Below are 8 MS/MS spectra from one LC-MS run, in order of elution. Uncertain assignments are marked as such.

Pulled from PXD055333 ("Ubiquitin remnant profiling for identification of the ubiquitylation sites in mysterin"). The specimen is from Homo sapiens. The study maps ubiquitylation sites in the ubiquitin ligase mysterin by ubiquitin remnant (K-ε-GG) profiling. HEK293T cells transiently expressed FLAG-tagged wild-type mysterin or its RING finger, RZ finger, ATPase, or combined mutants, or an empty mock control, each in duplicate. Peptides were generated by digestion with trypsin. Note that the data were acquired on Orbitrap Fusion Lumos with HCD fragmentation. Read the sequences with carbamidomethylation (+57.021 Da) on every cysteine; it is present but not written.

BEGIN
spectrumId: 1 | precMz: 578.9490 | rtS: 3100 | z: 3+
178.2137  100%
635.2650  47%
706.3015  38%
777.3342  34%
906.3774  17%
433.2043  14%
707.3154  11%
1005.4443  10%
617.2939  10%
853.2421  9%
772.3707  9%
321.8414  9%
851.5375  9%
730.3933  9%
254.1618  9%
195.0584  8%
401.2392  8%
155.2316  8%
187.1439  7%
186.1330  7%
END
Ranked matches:
1. ICK(gg)TIVEAASDEER | 0.90
From protein: Histone PARylation factor 1 (HPF1, Q9NWY4)
Taxon: Homo sapiens
Neutral mass: 1733.825 Da
Fragment assignments: 433.2043 (y3), 635.2650 (y5), 706.3015 (y6), 730.3933 (b5), 777.3342 (y7), 906.3774 (y8), 1005.4443 (y9)

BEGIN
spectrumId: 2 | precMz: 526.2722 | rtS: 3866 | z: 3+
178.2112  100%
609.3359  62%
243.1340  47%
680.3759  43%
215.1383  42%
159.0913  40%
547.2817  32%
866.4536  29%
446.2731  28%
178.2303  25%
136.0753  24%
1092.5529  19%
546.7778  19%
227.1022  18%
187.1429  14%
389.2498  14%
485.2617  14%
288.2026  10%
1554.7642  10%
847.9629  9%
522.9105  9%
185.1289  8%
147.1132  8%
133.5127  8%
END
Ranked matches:
1. LEIEPEWAYGK(gg)K | 0.98
From protein: Peptidyl-prolyl cis-trans isomerase FKBP3 (FKBP3, Q00688)
Taxon: Homo sapiens
Neutral mass: 1575.795 Da
Fragment assignments: 136.0753 (imm(Y)), 147.1132 (y1), 159.0913 (imm(W)), 215.1383 (a2), 227.1022 (EP internal), 243.1340 (b2), 389.2498 (y2), 446.2731 (y3), 485.2617 (b4), 546.7778 (y8²⁺), 609.3359 (y4), 680.3759 (y5), 866.4536 (y6), 1092.5529 (y8)

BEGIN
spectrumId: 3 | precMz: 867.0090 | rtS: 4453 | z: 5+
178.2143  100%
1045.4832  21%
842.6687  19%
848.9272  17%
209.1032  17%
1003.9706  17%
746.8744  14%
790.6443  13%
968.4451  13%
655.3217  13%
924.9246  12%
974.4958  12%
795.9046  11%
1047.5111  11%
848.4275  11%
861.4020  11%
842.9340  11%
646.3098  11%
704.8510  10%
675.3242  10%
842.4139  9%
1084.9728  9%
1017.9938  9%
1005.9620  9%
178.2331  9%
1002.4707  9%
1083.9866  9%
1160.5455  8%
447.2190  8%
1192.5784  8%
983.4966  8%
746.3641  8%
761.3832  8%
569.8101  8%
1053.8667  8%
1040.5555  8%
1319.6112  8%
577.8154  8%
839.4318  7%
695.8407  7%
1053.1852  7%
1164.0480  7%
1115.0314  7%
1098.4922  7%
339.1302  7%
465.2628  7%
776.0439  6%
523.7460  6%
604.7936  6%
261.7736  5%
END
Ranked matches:
1. TNHIGHTGYLNTVTVSPDGSLCASGGK(gg)DGQAM(ox)LWDLNEGK | 0.90
From protein: Small ribosomal subunit protein RACK1 (RACK1, P63244)
Taxon: Homo sapiens
Neutral mass: 4330.009 Da
Fragment assignments: 447.2190 (y4), 604.7936 (b11²⁺), 646.3098 (b12-H2O²⁺), 655.3217 (b12²⁺), 675.3242 (y6), 695.8407 (b13-H2O²⁺), 704.8510 (b13²⁺), 746.3641 (b14-H2O²⁺), 746.8744 (b14-NH3²⁺), 761.3832 (b7), 795.9046 (b15-H2O²⁺), 839.4318 (b16-H2O²⁺), 848.4275 (b16²⁺), 848.9272 (b16²⁺ 13C), 861.4020 (y7), 924.9246 (y16²⁺), 968.4451 (y17²⁺), 974.4958 (y8), 1003.9706 (y18²⁺), 1017.9938 (b20-NH3²⁺), 1083.9866 (y19²⁺), 1192.5784 (y10)

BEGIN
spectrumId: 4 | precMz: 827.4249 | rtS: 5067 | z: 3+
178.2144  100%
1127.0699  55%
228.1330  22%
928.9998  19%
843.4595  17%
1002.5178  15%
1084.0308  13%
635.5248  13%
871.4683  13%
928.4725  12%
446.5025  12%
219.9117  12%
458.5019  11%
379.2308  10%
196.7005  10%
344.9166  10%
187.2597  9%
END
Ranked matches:
1. VQSYFDGIK(gg)ADWLDSIRPQK | 0.55
Neutral mass: 2479.253 Da
Fragment assignments: 228.1330 (b2), 843.4595 (y7), 928.4725 (y15²⁺), 1127.0699 (y18²⁺)

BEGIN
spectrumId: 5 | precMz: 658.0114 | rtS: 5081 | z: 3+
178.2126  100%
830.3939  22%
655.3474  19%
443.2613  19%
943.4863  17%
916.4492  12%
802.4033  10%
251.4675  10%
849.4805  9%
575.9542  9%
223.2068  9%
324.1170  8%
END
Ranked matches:
1. DK(gg)FPEVIINFPDPAQK | 0.90
From protein: Vigilin (HDLBP, Q00341)
Taxon: Homo sapiens
Neutral mass: 1971.012 Da
Fragment assignments: 443.2613 (y4), 655.3474 (y6), 802.4033 (y7), 830.3939 (b6), 916.4492 (y8), 943.4863 (b7)

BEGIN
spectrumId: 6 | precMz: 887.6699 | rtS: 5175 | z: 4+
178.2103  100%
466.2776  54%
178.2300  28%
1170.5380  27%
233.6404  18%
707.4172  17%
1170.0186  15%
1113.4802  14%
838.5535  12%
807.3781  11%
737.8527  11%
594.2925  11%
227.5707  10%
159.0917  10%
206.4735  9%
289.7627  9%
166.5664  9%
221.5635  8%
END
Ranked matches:
1. YSKVNK(gg)EEETDENETEWLMEEIQLPPPR | 0.30
2. YSK(gg)VNKEEETDENETEWLMEEIQLPPPR | 0.30
Localization is not certain.
Neutral mass: 3546.650 Da
Fragment assignments for the first candidate: 159.0917 (imm(W)), 233.6404 (y4²⁺), 466.2776 (y4), 707.4172 (y6), 1113.4802 (b17²⁺), 1170.0186 (b18²⁺)

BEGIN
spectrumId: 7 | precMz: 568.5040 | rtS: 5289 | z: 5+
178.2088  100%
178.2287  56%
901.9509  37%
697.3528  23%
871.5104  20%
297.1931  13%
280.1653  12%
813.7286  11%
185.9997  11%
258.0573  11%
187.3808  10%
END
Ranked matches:
1. DLKPENILLDEEGHIKLTDFGLSK(gg) | 0.30
2. DLKPENILLDEEGHIK(gg)LTDFGLSK | 0.20
3. DLKPENILLDEEGHIK(gg)ITDFGLSK | 0.05
Neutral mass: 2837.484 Da
Fragment assignments for the first candidate: 697.3528 (b6), 901.9509 (y15²⁺)

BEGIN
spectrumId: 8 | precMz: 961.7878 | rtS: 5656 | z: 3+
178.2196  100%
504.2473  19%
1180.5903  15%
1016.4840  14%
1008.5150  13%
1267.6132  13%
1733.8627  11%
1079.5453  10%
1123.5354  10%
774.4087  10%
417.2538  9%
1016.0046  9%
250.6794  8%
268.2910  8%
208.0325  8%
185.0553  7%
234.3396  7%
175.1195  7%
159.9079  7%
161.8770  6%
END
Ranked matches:
1. DAYPGSYVPTVFENYTASFEIDK(gg)R | 0.90
From protein: Rho-related GTP-binding protein RhoN (RND2, P52198)
Taxon: Homo sapiens
Neutral mass: 2882.342 Da
Fragment assignments: 175.1195 (y1), 417.2538 (y2), 504.2473 (PGSYV internal), 774.4087 (y5), 1008.5150 (y7), 1016.0046 (y16²⁺), 1079.5453 (y8), 1180.5903 (y9), 1267.6132 (y21²⁺)